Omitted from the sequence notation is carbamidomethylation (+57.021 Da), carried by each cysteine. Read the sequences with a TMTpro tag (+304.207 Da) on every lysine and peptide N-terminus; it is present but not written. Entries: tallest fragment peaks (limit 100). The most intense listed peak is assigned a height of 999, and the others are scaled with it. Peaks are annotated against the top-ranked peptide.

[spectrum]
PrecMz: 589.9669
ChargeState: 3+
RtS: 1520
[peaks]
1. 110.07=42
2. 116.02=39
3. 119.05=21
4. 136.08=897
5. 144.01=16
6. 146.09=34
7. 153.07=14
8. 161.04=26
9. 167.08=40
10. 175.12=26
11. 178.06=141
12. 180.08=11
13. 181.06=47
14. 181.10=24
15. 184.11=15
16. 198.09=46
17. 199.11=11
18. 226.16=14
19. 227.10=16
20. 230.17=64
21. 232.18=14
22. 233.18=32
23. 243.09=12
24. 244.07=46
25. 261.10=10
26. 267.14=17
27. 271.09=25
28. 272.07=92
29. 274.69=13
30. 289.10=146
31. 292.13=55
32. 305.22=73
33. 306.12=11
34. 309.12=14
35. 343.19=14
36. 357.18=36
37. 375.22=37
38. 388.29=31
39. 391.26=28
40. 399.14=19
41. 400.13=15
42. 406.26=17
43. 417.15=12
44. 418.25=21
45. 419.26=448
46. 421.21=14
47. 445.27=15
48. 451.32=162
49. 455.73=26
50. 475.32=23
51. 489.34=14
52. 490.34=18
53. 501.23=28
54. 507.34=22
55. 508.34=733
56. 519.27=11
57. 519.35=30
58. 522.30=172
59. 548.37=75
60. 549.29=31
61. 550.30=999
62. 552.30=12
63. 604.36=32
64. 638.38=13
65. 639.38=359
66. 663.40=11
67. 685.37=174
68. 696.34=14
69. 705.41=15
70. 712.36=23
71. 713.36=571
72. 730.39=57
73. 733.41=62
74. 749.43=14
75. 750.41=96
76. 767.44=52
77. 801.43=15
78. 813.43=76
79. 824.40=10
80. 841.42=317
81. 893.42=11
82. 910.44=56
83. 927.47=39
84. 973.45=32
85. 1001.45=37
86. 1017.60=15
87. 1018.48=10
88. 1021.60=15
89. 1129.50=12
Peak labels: 136.08 imm Y, 226.16 y(1)^2, 261.10 internal-QC-CO, 289.10 internal-QC, 292.13 internal-YQ, 305.22 cleaved tag, 391.26 a(1), 417.15 internal-QCQ, 419.26 b(1), 451.32 y(1), 455.73 y(5)-NH3^2, 508.34 y(2), 522.30 a(2), 550.30 b(2), 639.38 y(3), 685.37 a(3), 696.34 b(3)-NH3, 713.36 b(3), 749.43 y(4)-H2O, 750.41 y(4)-NH3, 767.44 y(4), 813.43 a(4), 824.40 b(4)-NH3, 841.42 b(4), 910.44 y(5)-NH3, 927.47 y(5), 973.45 a(5), 1001.45 b(5), 1129.50 b(6)
Interpretation: NMYQCQMGK
Estimated confidence: 0.99
Molecular formula: C62[13C]14H124N16[15N]4O21S3; Calculated monoisotopic mass: 1766.8763 Da; Error: +1.4 ppm; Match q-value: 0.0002; From protein: DNA-directed RNA polymerase I subunit RPA2 (POLR1B, Q9H9Y6); Protein positions: 685-693; Measured neutral mass: 1766.879 Da

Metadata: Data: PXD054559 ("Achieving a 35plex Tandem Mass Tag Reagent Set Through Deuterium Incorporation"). Organism of origin: Homo sapiens. Conditions of this sample: material: cells. Protein cleavage by trypsin. Frag. method: HCD.